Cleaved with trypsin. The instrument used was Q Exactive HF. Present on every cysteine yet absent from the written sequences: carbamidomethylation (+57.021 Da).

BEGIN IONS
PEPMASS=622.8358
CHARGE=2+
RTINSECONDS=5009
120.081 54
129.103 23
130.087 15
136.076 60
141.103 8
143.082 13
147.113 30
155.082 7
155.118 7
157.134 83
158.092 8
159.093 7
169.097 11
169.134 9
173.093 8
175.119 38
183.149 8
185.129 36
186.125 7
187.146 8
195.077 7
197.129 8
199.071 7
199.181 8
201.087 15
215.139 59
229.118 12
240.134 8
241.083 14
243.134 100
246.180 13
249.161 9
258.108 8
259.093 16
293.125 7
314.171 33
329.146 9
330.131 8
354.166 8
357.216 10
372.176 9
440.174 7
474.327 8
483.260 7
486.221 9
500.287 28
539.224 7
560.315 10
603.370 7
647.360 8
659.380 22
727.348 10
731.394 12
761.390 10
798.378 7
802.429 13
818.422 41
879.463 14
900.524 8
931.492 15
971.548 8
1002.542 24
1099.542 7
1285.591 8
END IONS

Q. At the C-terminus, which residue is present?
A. Arginine [R].

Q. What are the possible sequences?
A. IEALGNFPVER, secure

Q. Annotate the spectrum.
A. 243.134 b_2 | 215.139 a_2 | 120.081 imm F | 818.422 y_7 | 175.119 y_1 | 314.171 b_3 | 500.287 y_4 | 1002.542 y_9 | 931.492 y_8 | 761.390 y_6 | 647.360 y_5 | 158.092 y_1-NH3 | 483.260 y_4-NH3

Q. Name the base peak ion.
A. That's b_2 at m/z 243.134, in other words the first 2 residues (IE), charge 1+.